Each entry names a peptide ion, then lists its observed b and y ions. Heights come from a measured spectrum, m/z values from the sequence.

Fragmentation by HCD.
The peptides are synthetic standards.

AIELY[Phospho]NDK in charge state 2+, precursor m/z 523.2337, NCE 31
147.113 15 y1; 185.128 90 b2; 262.140 15 y2; 314.171 20 b3; 366.652 4 y5 2+
376.183 26 y3; 487.715 7 y7 2+; 619.212 74 y4; 732.296 95 y5; 861.339 100 y6
974.423 4 y7

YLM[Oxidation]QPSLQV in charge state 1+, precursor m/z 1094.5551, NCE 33
246.145 26 y2; 277.155 20 b2; 359.229 14 y3; 424.190 49 b3; 543.314 100 y5
552.249 24 b4; 736.333 8 b6; 849.417 6 b7

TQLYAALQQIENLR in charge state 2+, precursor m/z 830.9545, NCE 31
175.119 57 y1; 230.114 100 b2; 288.203 11 y2; 343.198 46 b3; 402.246 20 y3
531.289 18 y4; 644.373 20 y5; 772.431 17 y6; 900.490 54 y7; 1013.574 52 y8
1084.611 83 y9; 1155.648 75 y10; 1318.711 62 y11; 1431.795 51 y12

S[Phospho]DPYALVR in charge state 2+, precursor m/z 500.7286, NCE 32
175.119 47 y1; 274.187 7 y2; 359.716 75 y6 2+; 387.271 14 y3; 458.309 55 y4
621.372 100 y5; 718.425 50 y6; 833.452 3 y7

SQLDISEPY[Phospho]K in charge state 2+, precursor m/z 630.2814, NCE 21
147.113 2 y1; 216.098 100 b2; 329.182 30 b3; 390.142 2 y2; 444.209 30 b4
487.195 56 y3; 522.736 7 y8 2+; 557.293 26 b5; 586.765 4 y9 2+; 616.238 12 y4
644.325 8 b6; 703.270 74 y5; 773.368 12 b7; 816.354 26 y6; 931.381 64 y7
1044.465 85 y8; 1113.450 1 b9

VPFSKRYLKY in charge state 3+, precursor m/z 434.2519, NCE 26
182.081 3 y1; 197.128 3 b2; 310.176 2 y2; 479.279 6 y7 2+; 552.814 31 y8 2+
560.337 2 b9 2+; 601.340 100 y9 2+; 957.552 3 y7

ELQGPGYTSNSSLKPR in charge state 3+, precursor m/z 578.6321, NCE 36
175.119 23 y1; 243.134 7 b2; 272.172 70 y2; 400.267 27 y3; 444.749 22 y8 2+
495.272 39 y9 2+; 513.351 24 y4; 576.804 24 y10 2+; 600.383 39 y5; 605.315 17 y11 2+
653.841 40 y12 2+; 682.352 28 y13 2+; 687.415 42 y6; 801.458 44 y7; 888.490 84 y8
989.537 100 y9; 1152.601 11 y10; 1209.622 29 y11

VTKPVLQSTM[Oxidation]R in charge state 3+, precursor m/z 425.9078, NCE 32
175.119 27 y1; 201.123 20 b2; 212.105 2 y3 2+; 255.621 4 y4 2+; 263.173 1 b5 2+
319.715 2 b6 2+; 322.154 10 y2; 329.218 2 b3; 376.192 1 y6 2+; 423.202 27 y3
426.271 10 b4; 474.253 49 y8 2+; 510.234 100 y4; 525.340 26 b5; 538.300 22 y9 2+
588.824 5 y10 2+; 638.293 46 y5; 638.424 12 b6; 751.377 42 y6; 850.445 12 y7
947.498 79 y8

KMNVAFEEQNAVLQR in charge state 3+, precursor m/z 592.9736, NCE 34
175.119 64 y1; 303.178 27 y2; 374.186 5 b3; 416.262 100 y3; 473.254 29 b4
515.330 99 y4; 544.291 44 b5; 586.367 71 y5; 691.360 39 b6; 700.410 84 y6
820.402 34 b7; 828.469 22 y7; 949.445 16 b8; 957.511 12 y8; 1077.503 11 b9
1086.554 4 y9

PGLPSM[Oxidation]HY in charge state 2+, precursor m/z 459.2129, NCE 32
155.081 100 b2; 182.081 9 y1; 268.166 20 b3; 319.140 31 y2; 325.634 5 y5 2+
365.218 1 b4; 368.676 2 b7 2+; 466.175 6 y3; 553.208 7 y4; 599.286 2 b6
650.260 46 y5; 763.344 3 y6; 820.366 8 y7

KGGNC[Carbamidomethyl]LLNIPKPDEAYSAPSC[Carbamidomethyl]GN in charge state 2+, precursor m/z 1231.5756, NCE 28
350.113 8 y3; 437.145 3 y4; 534.198 100 y5; 605.235 19 y6; 630.303 6 b6
692.267 6 y7; 743.387 12 b7; 855.330 4 y8; 857.430 10 b8; 926.367 2 y9
929.462 2 b17 2+; 964.980 10 b18 2+; 970.514 47 b9; 1013.507 2 b19 2+; 1055.410 1 y10
1057.023 4 b20 2+; 1067.567 2 b10; 1137.038 5 b21 2+; 1165.549 5 b22 2+; 1167.528 2 y22 2+
1195.662 8 b11; 1267.490 7 y12; 1395.584 1 y13; 1407.741 2 b13; 1492.637 8 y14

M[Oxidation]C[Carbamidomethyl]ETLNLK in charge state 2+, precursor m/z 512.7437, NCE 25
147.113 40 y1; 260.197 32 y2; 308.073 69 b2; 374.240 39 y3; 437.116 30 b3
439.226 12 y7 2+; 487.324 32 y4; 538.164 12 b4; 588.372 100 y5; 651.248 6 b5
717.414 93 y6; 765.291 10 b6; 877.445 32 y7

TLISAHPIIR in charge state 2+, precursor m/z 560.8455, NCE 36
175.119 16 y1; 215.139 71 b2; 288.203 4 y2; 318.203 17 y5 2+; 328.223 4 b3
353.722 3 y6 2+; 397.238 21 y7 2+; 401.287 3 y3; 415.255 2 b4; 453.780 16 y8 2+
498.340 92 y4; 510.322 2 y9 2+; 623.351 2 b6; 635.399 33 y5; 706.436 24 y6
793.468 100 y7; 906.552 61 y8; 1019.636 1 y9

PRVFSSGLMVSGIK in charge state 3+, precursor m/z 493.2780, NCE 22
147.113 4 y1; 250.653 1 b4 2+; 252.163 3 y5 2+; 294.169 5 b5 2+; 317.218 6 y3
317.683 23 y6 2+; 337.685 4 b6 2+; 366.195 11 b7 2+; 374.225 9 y7 2+; 402.736 3 y8 2+
404.250 28 y4; 422.737 19 b8 2+; 446.252 4 y9 2+; 488.258 15 b9 2+; 500.298 4 b4
503.319 65 y5; 537.792 5 b10 2+; 581.308 3 b11 2+; 587.330 9 b5; 609.819 1 b12 2+
634.359 100 y6; 674.362 11 b6; 731.383 65 b7; 747.443 9 y7; 804.465 12 y8
844.468 43 b8; 891.497 4 y9; 975.508 8 b9